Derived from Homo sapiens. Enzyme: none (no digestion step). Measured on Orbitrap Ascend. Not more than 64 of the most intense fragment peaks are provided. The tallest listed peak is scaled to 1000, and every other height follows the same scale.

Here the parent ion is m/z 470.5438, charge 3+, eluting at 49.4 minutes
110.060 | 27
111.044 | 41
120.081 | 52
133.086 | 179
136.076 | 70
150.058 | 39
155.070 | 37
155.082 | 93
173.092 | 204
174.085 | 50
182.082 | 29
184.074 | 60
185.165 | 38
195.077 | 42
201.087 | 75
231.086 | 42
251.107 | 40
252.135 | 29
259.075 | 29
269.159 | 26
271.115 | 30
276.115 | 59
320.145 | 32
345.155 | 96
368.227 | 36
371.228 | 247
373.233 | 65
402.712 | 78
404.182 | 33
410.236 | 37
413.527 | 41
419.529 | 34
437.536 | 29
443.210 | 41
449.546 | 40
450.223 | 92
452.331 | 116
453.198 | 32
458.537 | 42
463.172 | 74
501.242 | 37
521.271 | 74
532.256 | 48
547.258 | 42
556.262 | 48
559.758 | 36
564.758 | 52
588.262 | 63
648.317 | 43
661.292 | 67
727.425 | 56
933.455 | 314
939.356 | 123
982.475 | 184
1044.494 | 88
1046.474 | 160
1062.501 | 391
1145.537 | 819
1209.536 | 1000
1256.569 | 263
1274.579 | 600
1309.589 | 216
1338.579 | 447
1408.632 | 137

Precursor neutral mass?
A neutral mass of 1408.610 Da follows from (m/z − 1.00728) × 3.

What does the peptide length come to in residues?
Number of residues: 10.

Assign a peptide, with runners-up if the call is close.
- AEM[Oxidation]EERFYRY [confident]

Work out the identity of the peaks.
120.081 = imm F, 136.076 = imm Y, 173.092 = a2, 182.082 = y1, 201.087 = b2, 402.712 = y5++, 501.242 = y3, 648.317 = y4, 933.455 = y6, 1044.494 = y7-H2O, 1062.501 = y7, 1145.537 = y8-CH4SO, 1209.536 = y8, 1274.579 = y9-CH4SO, 1338.579 = y9

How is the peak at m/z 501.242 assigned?
m/z 501.242 = y3; the last 3 residues (YRY), charge 1+.

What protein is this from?
Chromodomain-helicase-DNA-binding protein 4 (CHD4, Q14839), residues 606 to 615.

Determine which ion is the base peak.
At m/z 1209.536 the ion is y8, which denotes the last 8 residues (MEERFYRY), charge 1+.

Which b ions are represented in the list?
b2.